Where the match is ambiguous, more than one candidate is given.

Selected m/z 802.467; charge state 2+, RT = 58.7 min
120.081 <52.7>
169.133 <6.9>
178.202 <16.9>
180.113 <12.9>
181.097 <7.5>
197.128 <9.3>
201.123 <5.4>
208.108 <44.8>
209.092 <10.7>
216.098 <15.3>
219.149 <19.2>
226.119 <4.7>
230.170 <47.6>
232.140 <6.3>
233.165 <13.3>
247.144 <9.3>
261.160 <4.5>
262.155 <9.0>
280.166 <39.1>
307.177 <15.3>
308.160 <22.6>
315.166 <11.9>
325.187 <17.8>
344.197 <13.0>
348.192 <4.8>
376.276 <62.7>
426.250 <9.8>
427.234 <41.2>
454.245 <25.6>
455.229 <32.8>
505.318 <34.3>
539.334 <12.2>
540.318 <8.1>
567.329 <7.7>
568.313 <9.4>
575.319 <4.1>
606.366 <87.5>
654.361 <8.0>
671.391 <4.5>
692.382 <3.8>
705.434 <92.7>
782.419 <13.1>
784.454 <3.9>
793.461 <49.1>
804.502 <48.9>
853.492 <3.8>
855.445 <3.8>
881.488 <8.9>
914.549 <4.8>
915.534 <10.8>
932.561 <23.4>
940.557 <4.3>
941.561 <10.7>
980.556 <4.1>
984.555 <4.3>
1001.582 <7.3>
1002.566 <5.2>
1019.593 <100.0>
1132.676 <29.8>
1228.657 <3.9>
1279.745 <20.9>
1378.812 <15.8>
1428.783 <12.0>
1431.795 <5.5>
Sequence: QPVFISQVVTEK[+229.1629] - 0.99
Modifications: a TMT 6/10/11-plex tag on K12; Formula: C71[13C]4H123N16[15N]O21; Calculated monoisotopic mass: 1602.9184 Da; Explained intensity: 82%; Organism: Mus musculus; Order not fixed by the main ion series: Q1-P2
Identified fragments: 120.081 immonium F | 169.133 int. PV-CO | 197.128 int. PV | 201.123 int. IS | 208.108 b_2-H2O+ | 209.092 b_2-NH3+ | 216.098 int. SQ | 219.149 int. VF-CO | 226.119 b_2+ | 230.170 whole tag | 233.165 int. FI-CO | 247.144 int. VF | 261.160 int. FI | 307.177 b_3-H2O+ | 308.160 b_3-NH3+ | 315.166 int. SQV | 325.187 b_3+ | 344.197 int. PVF | 348.192 int. FIS | 376.276 y_1+ | 454.245 b_4-H2O+ | 455.229 b_4-NH3+ | 505.318 y_2+ | 567.329 b_5-H2O+ | 568.313 b_5-NH3+ | 606.366 y_3+ | 654.361 b_6-H2O+ | 705.434 y_4+ | 782.419 b_7-H2O+ | 793.461 parent-H2O++ | 804.502 y_5+ | 881.488 b_8-H2O+ | 914.549 y_6-H2O+ | 915.534 y_6-NH3+ | 932.561 y_6+ | 980.556 b_9-H2O+ | 1001.582 y_7-H2O+ | 1002.566 y_7-NH3+ | 1019.593 y_7+ | 1132.676 y_8+ | 1228.657 b_11+ | 1279.745 y_9+ | 1378.812 y_10+

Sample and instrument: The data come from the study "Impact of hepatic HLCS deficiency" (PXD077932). Sample source (organism): Mus musculus. Experimental condition: run type: fraction series; material: liver; genotype: Hlcs floxed; time: 24 h fasted; tmt mix: eGFP-injected control and iCre-injected Hlcs liver knockout; fraction: 13. Digestion enzyme: trypsin. Precursors were fragmented using HCD; instrument: Orbitrap Fusion Lumos.